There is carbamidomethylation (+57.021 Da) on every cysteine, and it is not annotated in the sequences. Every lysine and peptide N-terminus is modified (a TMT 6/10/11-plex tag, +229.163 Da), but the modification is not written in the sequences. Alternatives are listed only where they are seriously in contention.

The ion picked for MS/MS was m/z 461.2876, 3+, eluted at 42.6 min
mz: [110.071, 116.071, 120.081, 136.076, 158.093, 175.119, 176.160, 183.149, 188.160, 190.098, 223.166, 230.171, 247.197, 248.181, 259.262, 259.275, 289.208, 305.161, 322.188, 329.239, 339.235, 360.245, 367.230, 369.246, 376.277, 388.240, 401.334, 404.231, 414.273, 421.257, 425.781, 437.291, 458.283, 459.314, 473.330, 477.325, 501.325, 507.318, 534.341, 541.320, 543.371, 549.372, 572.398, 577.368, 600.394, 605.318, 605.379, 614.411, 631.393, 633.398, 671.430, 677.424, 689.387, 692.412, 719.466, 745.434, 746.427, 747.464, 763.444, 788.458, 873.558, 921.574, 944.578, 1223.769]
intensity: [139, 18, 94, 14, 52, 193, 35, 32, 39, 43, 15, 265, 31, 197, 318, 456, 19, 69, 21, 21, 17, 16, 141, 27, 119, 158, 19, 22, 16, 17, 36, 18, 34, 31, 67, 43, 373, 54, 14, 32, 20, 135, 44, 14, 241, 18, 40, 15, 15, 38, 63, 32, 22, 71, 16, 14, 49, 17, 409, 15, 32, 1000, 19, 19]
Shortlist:
1) HPIQGLMK (likely)
Peak annotations: 110.071 is imm(H), 230.171 is intact tag, 339.235 is a1+, 367.230 is b1+, 376.277 is y1+, 507.318 is y2+, 549.372 is a3+, 577.368 is b3+, 677.424 is y4+, 788.458 is y5-NH3+

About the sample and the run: Species sampled: Bacillus subtilis PY79. Sample details: strain: PY79; material: mature spores; extract: high pH reversed-phase peptide fraction; fraction: 7. Digestion: trypsin. These spectra were measured on Orbitrap Fusion.